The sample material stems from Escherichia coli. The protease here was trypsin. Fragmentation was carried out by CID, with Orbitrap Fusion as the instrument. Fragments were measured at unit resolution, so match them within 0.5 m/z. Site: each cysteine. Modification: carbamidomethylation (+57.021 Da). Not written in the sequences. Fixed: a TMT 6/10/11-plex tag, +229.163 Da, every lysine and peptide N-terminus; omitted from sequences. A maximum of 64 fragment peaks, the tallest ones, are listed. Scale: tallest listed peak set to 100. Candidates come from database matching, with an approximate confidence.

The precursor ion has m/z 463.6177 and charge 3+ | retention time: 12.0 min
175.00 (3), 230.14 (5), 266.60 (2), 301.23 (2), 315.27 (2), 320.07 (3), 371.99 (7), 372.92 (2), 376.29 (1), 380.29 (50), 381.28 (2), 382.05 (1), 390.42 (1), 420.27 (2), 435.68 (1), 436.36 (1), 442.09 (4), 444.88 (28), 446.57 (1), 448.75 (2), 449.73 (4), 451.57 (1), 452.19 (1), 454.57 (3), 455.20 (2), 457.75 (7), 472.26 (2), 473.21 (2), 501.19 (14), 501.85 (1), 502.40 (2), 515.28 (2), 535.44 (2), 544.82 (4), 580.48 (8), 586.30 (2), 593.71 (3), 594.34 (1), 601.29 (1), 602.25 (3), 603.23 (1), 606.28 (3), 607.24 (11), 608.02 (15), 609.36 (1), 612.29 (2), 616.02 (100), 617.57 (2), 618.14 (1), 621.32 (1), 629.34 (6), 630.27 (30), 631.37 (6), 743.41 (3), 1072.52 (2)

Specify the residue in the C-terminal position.
Arginine (R)

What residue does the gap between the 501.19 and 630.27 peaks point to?
That is a gap of 129.08, so it matches glutamate (E) (residue mass 129.04).

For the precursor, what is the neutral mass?
A neutral mass of 1387.831 Da follows from (m/z − 1.00728) × 3.

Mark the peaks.
| m/z | ion |
|---|---|
| 175.00 | y1 |
| 380.29 | y4^2 |
| 444.88 | y5^2 |
| 544.82 | y7^2 |
| 501.19 | b3 |
| 630.27 | b4 |
| 743.41 | b5 |
| 608.02 | b7^2 |
| 629.34 | y3-NH3 |
| 420.27 | b6-H2O^2 |
| 457.75 | parent-H2O^3 |
| 631.37 | b4 isotope |

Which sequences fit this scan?
AAEELNKR
Confidence in the match: near certain, 99%

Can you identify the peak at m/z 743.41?
m/z 743.41 corresponds to b5, i.e. the first 5 residues (AAEEL), charge 1+.